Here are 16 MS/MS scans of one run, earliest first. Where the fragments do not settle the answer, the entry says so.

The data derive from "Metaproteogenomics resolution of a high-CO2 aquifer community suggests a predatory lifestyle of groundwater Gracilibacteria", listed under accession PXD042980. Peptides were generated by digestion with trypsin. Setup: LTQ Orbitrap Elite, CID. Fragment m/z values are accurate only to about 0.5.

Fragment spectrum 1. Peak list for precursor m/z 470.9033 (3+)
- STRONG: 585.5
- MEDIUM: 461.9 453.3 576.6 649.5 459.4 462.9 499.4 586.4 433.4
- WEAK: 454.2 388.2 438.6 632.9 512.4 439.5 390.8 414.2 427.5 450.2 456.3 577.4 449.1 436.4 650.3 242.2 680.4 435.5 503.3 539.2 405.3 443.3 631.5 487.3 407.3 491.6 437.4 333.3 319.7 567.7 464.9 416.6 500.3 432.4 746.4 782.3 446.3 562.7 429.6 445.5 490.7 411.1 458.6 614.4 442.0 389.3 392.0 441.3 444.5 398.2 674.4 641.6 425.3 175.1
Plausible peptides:
1) LKGDNHDQDAGIK (0.99)
Error: -1.3 ppm; Share of listed intensity explained: 39%; Neutral mass: 1409.688 Da
Peaks accounted for: y4 at 388.2 | y7 at 746.4 | y9 2+ at 499.4 | y11 2+ at 585.5 | y12 2+ at 649.5 | b4 at 414.2 | y12 3+ or y8-H2O 2+ at 433.4 | b11 2+ or y11-H2O 2+ at 576.6 | y4 13C at 389.3

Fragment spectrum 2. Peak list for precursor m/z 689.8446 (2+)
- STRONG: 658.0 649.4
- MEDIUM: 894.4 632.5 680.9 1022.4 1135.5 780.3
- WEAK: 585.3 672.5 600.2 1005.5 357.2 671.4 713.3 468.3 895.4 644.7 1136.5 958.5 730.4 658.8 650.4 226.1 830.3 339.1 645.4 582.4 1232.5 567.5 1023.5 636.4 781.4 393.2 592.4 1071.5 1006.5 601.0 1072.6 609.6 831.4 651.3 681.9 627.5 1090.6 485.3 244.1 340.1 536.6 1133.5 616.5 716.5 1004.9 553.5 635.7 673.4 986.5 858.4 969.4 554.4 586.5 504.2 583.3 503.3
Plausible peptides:
1) DKLQNMGAQM(ox)VK (0.99)
Error: +0.1 ppm; Share of listed intensity explained: 55%; Neutral mass: 1377.675 Da
Peaks accounted for: y3 at 393.2 | y5 at 592.4 | y6 at 649.4 | y7 at 780.3 | y8 at 894.4 | y9 at 1022.4 | y10 at 1135.5 | y11 2+ at 632.5 | b2 at 244.1 | b3 at 357.2 | b4 at 485.3 | b6 at 730.4 | b8 at 858.4 | b9 at 986.5 | b10 at 1133.5 | b11 at 1232.5 | y4-H2O at 503.3 | y4-NH3 at 504.2 | y9-NH3 at 1005.5 | b2-H2O at 226.1 | b3-H2O at 339.1 | b4-NH3 at 468.3 | b5-NH3 at 582.4 | b6-NH3 at 713.3 | b9-NH3 at 969.4 | a9 at 958.5 | p-H2O 2+ at 680.9 | b5-NH3 13C at 583.3 | y6 13C at 650.4 | y7 13C at 781.4 | y8 13C at 895.4 | y9-NH3 13C at 1006.5 | y9 13C at 1023.5 | y10 13C at 1136.5

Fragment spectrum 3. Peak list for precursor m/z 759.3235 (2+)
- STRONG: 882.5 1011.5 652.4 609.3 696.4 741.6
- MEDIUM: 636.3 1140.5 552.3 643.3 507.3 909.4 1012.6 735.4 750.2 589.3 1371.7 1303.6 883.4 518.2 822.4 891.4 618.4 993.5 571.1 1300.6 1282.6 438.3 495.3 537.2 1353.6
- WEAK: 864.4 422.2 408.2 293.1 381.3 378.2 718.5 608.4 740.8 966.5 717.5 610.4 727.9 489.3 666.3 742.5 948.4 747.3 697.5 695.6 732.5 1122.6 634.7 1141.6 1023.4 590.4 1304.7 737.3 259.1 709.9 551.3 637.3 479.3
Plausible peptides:
1) VDYEEEGSGGGGYAK (0.99)
Error: +0.4 ppm; Share of listed intensity explained: 81%; Neutral mass: 1516.632 Da
Peaks accounted for: y3 at 381.3 | y4 at 438.3 | y5 at 495.3 | y6 at 552.3 | y7 at 609.3 | y8 at 696.4 | y10 at 882.5 | y11 at 1011.5 | y12 at 1140.5 | y12 2+ at 571.1 | y13 at 1303.6 | y13 2+ at 652.4 | y14 2+ at 709.9 | b3 at 378.2 | b4 at 507.3 | b5 at 636.3 | b7 at 822.4 | b8 at 909.4 | b9 at 966.5 | b10 at 1023.4 | b13 at 1300.6 | b14 at 1371.7 | y9-H2O at 735.4 | y10-H2O at 864.4 | y11-H2O at 993.5 | y12-H2O at 1122.6 | y13-H2O 2+ at 643.3 | b4-H2O at 489.3 | b5-H2O at 618.4 | b6-H2O at 747.3 | b8-H2O at 891.4 | b9-H2O at 948.4 | b13-H2O at 1282.6 | b14-H2O at 1353.6 | a4 at 479.3 | a6 at 737.3 | p-H2O 2+ at 750.2 | y7 13C at 610.4 | b5 13C at 637.3 | y8 13C at 697.5 | y10 13C at 883.4 | y11 13C at 1012.6 | y12 13C at 1141.6 | y13 13C at 1304.7

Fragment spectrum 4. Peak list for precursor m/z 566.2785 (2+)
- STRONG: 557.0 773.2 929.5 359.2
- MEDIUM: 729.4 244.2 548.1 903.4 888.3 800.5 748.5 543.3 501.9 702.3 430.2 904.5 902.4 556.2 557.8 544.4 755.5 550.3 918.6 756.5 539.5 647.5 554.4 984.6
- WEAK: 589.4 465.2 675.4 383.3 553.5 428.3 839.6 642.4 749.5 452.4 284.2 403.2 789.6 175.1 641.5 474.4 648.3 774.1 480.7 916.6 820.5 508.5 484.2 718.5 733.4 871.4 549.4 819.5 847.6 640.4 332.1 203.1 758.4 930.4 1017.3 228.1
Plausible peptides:
1) AMEAWLADPK (0.99)
Error: -0.5 ppm; Share of listed intensity explained: 52%; Neutral mass: 1130.542 Da
Peaks accounted for: y2 at 244.2 | y3 at 359.2 | y4 at 430.2 | y5 at 543.3 | y6 at 729.4 | y7 at 800.5 | y8 at 929.5 | y8 2+ at 465.2 | b2 at 203.1 | b3 at 332.1 | b4 at 403.2 | b5 at 589.4 | b6 at 702.3 | b7 at 773.2 | b8 at 888.3 | a2 at 175.1 | p-H2O 2+ at 557.0 | y5 13C at 544.4 | b7 13C at 774.1 | y8 13C at 930.4

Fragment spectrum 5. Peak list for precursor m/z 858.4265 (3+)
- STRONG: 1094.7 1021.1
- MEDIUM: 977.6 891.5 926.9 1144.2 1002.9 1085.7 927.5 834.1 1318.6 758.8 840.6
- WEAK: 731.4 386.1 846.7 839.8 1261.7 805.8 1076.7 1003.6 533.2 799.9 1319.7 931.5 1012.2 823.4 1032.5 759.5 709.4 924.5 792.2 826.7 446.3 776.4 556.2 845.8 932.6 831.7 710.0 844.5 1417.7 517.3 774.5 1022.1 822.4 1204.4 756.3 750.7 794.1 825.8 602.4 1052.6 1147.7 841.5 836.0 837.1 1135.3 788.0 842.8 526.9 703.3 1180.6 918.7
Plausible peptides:
1) ASQVFSTADDNQSAVTIHVLQGER (0.90)
Error: +2.3 ppm; Share of listed intensity explained: 59%; Neutral mass: 2572.258 Da
Peaks accounted for: y9 at 1052.6 | y14 2+ at 776.4 | y15 2+ at 834.1 | y16 2+ at 891.5 | y17 2+ at 926.9 | y18 2+ at 977.6 | y19 2+ at 1021.1 | y20 2+ at 1094.7 | y21 2+ at 1144.2 | b4 at 386.1 | b5 at 533.2 | y20-H2O 2+ at 1085.7 | b8-H2O at 774.5

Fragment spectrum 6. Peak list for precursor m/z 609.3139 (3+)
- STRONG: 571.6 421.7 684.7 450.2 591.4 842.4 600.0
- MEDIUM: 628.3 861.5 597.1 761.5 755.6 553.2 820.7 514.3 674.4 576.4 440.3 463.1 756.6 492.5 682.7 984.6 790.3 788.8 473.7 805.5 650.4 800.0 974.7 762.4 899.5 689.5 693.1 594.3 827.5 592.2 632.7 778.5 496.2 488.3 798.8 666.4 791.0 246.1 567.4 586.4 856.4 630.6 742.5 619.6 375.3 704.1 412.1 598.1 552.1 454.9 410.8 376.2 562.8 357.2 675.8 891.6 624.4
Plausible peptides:
1) ENTIIIDGAGPAADIEAR (0.99)
Error: -1.0 ppm; Share of listed intensity explained: 41%; Neutral mass: 1824.920 Da
Peaks accounted for: y2 at 246.1 | y3 at 375.3 | y4 at 488.3 | y6 at 674.4 | y8 at 842.4 | y8 2+ at 421.7 | y9 at 899.5 | y9 2+ at 450.2 | y11 2+ at 514.3 | y13 2+ at 628.3 | b8 at 856.4 | b10 at 984.6 | b16 2+ at 791.0 | b4-H2O at 440.3 | b6-H2O at 666.4 | y12 2+ or b5 at 571.6 | b6 or y14 2+ at 684.7

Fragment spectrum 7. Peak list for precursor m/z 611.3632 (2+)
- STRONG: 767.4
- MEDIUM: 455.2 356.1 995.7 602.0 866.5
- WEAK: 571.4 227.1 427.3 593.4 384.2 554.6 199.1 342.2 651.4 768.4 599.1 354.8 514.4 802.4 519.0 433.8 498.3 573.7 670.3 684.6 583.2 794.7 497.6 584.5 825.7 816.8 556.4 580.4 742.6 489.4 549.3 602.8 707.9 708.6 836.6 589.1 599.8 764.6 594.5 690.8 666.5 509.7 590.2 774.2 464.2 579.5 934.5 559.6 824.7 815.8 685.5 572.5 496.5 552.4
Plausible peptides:
1) ILEVPVGPELR (0.99)
Error: -0.8 ppm; Share of listed intensity explained: 76%; Neutral mass: 1220.712 Da
Peaks accounted for: y4 at 514.4 | y5 at 571.4 | y7 at 767.4 | y7 2+ at 384.2 | y8 at 866.5 | y8 2+ at 433.8 | y9 at 995.7 | b2 at 227.1 | b3 at 356.1 | b4 at 455.2 | b6 at 651.4 | a2 at 199.1 | a4 at 427.3 | p-H2O 2+ at 602.0 | y5 13C at 572.5 | y7 13C at 768.4

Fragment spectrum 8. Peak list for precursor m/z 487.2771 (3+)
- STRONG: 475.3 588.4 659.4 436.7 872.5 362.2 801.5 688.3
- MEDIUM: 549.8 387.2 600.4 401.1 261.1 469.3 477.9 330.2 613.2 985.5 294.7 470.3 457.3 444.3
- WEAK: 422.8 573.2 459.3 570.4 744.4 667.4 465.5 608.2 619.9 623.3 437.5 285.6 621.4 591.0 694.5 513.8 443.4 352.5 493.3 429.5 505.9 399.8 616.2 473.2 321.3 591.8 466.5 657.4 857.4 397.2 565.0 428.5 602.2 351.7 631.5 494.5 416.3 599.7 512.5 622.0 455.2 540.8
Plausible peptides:
1) KAMLEDLAILTGGK (0.50)
2) KAMLEDIAILTGGK (0.50)
The sequence fits with Ile and with Leu.
Neutral mass: 1458.809 Da
Peaks accounted for (first sequence): y3 at 261.1 | y4 at 362.2 | y5 at 475.3 | y6 at 588.4 | y6 2+ at 294.7 | y7 at 659.4 | y7 2+ at 330.2 | y8 2+ at 387.2 | b5 at 573.2 | b6 at 688.3 | b7 at 801.5 | b7 2+ at 401.1 | b8 at 872.5 | b8 2+ at 436.7 | b9 at 985.5 | b9 2+ at 493.3 | b10 2+ at 549.8 | b11 2+ at 600.4 | y5-H2O at 457.3 | y6-H2O at 570.4 | b4 or y9 2+ at 444.3

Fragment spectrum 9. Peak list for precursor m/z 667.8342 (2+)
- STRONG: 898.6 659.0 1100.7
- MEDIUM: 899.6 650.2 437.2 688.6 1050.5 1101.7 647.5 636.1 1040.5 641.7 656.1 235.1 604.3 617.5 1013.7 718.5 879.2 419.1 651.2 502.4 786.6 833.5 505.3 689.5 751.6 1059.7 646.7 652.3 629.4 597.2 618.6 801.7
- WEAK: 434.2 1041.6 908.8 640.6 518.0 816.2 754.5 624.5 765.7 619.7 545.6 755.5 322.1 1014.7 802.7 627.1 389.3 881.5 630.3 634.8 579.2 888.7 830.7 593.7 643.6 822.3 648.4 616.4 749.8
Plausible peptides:
1) SM(ox)SDPIADLLTR (0.99)
Error: -0.7 ppm; Share of listed intensity explained: 53%; Neutral mass: 1333.654 Da
Peaks accounted for: y3 at 389.3 | y4 at 502.4 | y5 at 617.5 | y6 at 688.6 | y7 at 801.7 | y8 at 898.6 | y9 at 1013.7 | y10 at 1100.7 | y11 2+ at 624.5 | b2 at 235.1 | b4 at 437.2 | b6 at 647.5 | b7 at 718.5 | b8 at 833.5 | b10 at 1059.7 | y8-NH3 at 881.5 | b6-H2O at 629.4 | p-H2O 2+ at 659.0 | b6 13C at 648.4 | y6 13C at 689.5 | y8 13C at 899.6 | y9 13C at 1014.7 | y10 13C at 1101.7

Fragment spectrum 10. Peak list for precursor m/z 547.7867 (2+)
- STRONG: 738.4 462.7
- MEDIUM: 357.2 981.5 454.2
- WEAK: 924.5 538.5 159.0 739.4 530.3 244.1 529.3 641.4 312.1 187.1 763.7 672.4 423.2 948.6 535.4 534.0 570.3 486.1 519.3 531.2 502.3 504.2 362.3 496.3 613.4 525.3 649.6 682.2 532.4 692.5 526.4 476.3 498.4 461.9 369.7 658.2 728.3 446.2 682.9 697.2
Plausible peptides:
1) IGWPAFFEK (0.99)
Error: -0.7 ppm; Share of listed intensity explained: 78%; Neutral mass: 1093.559 Da
Peaks accounted for: y5 at 641.4 | y6 at 738.4 | y7 at 924.5 | y7 2+ at 462.7 | y8 at 981.5 | b3 at 357.2 | b4 at 454.2 | y5-H2O 2+ at 312.1 | immonium W at 159.0 | y6 13C at 739.4

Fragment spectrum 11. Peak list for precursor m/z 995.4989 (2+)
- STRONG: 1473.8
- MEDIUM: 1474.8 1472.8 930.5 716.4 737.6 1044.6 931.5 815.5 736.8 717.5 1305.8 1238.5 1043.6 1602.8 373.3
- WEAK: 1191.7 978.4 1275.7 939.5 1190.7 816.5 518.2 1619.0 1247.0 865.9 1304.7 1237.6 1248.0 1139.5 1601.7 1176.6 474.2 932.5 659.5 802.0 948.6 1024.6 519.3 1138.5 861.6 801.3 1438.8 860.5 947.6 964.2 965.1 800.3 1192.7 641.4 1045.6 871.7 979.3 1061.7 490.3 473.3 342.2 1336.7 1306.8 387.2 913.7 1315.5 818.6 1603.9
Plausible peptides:
1) LFGAEPANFLDVGGGATPEK (0.99)
Error: -0.6 ppm; Share of listed intensity explained: 32%; Neutral mass: 1988.983 Da
Peaks accounted for: y3 at 373.3 | y4 at 474.2 | y7 at 659.5 | y8 at 716.4 | y9 at 815.5 | y11 at 1043.6 | y12 at 1190.7 | y13 at 1304.7 | y15 at 1472.8 | y15 2+ at 736.8 | y16 at 1601.7 | b5 at 518.2 | b9 at 947.6 | y7-H2O at 641.4 | a5 at 490.3 | y10 or b9-NH3 at 930.5 | y8 13C at 717.5 | y9 13C at 816.5

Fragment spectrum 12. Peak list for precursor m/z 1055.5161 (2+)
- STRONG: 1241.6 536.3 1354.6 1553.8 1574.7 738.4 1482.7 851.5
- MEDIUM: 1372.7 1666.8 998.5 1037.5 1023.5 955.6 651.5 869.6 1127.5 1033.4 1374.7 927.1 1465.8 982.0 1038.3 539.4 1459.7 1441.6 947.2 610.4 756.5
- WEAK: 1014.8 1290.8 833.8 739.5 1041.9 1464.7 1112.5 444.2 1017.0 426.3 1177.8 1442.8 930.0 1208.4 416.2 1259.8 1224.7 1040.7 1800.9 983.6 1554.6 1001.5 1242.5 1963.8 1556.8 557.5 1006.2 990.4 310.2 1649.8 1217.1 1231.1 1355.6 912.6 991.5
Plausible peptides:
1) TVGWIAQLNEM(ox)ISDPEYK (0.99)
Error: +4.2 ppm; Share of listed intensity explained: 78%; Neutral mass: 2109.018 Da
Peaks accounted for: y2 at 310.2 | y4 at 536.3 | y5 at 651.5 | y6 at 738.4 | y8 at 998.5 | y9 at 1127.5 | y10 at 1241.6 | y11 at 1354.6 | y12 at 1482.7 | y13 at 1553.8 | y14 at 1666.8 | y14 2+ at 833.8 | y15 2+ at 927.1 | b4 at 444.2 | b5 at 557.5 | b7 at 756.5 | b8 at 869.6 | b9 at 983.6 | b10 at 1112.5 | b11 at 1259.8 | b12 at 1372.7 | b13 at 1459.7 | b14 at 1574.7 | b16 at 1800.9 | b17 at 1963.8 | y12-H2O at 1464.7 | y12-NH3 at 1465.8 | y14-NH3 at 1649.8 | b4-H2O at 426.3 | b5-H2O at 539.4 | b6-H2O at 610.4 | b13-NH3 at 1442.8 | b14-H2O at 1556.8 | a4 at 416.2 | y7 or b8-H2O at 851.5 | y16 2+ or a9 at 955.6 | y10 13C at 1242.5 | y13 13C at 1554.6

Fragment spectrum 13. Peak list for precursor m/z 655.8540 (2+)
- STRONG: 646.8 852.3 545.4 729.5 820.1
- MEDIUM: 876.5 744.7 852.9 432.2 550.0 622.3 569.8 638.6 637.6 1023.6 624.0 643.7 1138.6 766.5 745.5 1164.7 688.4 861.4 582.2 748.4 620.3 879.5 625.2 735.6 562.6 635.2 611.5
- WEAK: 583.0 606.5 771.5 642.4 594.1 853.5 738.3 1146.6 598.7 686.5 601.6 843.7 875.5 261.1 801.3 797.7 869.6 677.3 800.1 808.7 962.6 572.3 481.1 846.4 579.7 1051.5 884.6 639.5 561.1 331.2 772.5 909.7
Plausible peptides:
1) ATDFM(ox)AILTAIK (0.99)
Error: -1.3 ppm; Share of listed intensity explained: 45%; Neutral mass: 1309.693 Da
Peaks accounted for: y3 at 331.2 | y4 at 432.2 | y5 at 545.4 | y7 at 729.5 | y8 at 876.5 | y9 at 1023.6 | y10 at 1138.6 | y10 2+ at 569.8 | y11 2+ at 620.3 | b5 at 582.2 | b7 at 766.5 | b8 at 879.5 | b10 at 1051.5 | b11 at 1164.7 | y11-H2O 2+ at 611.5 | b6-H2O at 635.2 | b7-H2O at 748.4 | b8-H2O at 861.4 | b9-H2O at 962.6 | b11-H2O at 1146.6 | a7 at 738.3 | p-H2O 2+ at 646.8

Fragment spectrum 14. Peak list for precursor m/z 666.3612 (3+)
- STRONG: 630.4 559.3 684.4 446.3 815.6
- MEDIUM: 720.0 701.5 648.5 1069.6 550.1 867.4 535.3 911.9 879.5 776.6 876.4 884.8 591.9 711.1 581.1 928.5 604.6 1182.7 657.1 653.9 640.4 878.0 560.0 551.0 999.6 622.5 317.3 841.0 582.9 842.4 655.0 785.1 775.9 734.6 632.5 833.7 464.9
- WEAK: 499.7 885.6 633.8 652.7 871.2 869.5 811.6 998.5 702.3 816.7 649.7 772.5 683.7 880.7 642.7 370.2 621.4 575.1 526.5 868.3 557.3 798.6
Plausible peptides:
1) EIADQTNLLALNAAIEAAR (0.60)
2) DIAEQTNLLALNAAIEAAR (0.35)
Another sequence also explains some of the peaks.
Neutral mass: 1996.062 Da
Peaks accounted for (first sequence): y3 at 317.3 | y4 at 446.3 | y5 at 559.3 | y6 at 630.4 | y7 at 701.5 | y8 at 815.6 | y9 at 928.5 | y9 2+ at 464.9 | y10 at 999.6 | y15 2+ at 785.1 | y16 2+ at 842.4 | y17 2+ at 878.0 | b5 at 557.3 | b7 at 772.5 | b9 at 998.5 | b10 at 1069.6 | b10 2+ at 535.3 | b11 at 1182.7 | b11 2+ at 591.9 | b13 2+ at 684.4 | b14 2+ at 720.0 | b16 2+ at 841.0 | y8-NH3 at 798.6 | b10-H2O 2+ at 526.5 | b11-H2O 2+ at 582.9 | b14-H2O 2+ at 711.1 | y7 13C at 702.3 | y8 13C at 816.7

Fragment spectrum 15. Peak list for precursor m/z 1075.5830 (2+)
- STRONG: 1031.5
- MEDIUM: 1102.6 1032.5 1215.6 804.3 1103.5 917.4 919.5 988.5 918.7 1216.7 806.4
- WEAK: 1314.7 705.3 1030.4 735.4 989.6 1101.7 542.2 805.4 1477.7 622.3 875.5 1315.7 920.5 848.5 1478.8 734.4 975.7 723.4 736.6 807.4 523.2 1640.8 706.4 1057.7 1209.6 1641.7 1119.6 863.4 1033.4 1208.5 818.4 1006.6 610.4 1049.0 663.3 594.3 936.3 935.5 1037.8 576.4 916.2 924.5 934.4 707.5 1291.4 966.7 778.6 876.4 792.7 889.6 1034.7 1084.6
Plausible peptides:
1) LSIPVYYVLAPAEASSNLSR (0.99)
Error: +4.4 ppm; Share of listed intensity explained: 62%; Neutral mass: 2149.151 Da
Peaks accounted for: y6 at 663.3 | y7 at 734.4 | y8 at 863.4 | y10 at 1031.5 | y11 at 1102.6 | y12 at 1215.6 | y13 at 1314.7 | y14 at 1477.7 | y15 at 1640.8 | y17 2+ at 919.5 | y18 2+ at 975.7 | b10 at 1119.6 | b10-H2O at 1101.7 | y9-NH3 or b8-H2O at 917.4 | y10 13C at 1032.5 | y11 13C at 1103.5 | y13 13C at 1315.7 | y14 13C at 1478.8 | y15 13C at 1641.7

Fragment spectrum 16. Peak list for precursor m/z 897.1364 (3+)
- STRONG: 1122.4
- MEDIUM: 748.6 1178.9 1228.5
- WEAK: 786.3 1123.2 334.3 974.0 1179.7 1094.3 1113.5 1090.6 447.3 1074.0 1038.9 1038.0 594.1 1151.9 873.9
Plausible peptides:
1) AYVLPAEANLM(ox)AVTHYLEALDLQK (0.90)
Error: +1.5 ppm; Share of listed intensity explained: 87%; Neutral mass: 2688.387 Da
Peaks accounted for: y17 2+ at 974.0 | y20 2+ at 1122.4 | y20 3+ at 748.6 | y21 2+ at 1178.9 | y21 3+ at 786.3 | y22 2+ at 1228.5 | b3 at 334.3 | b4 at 447.3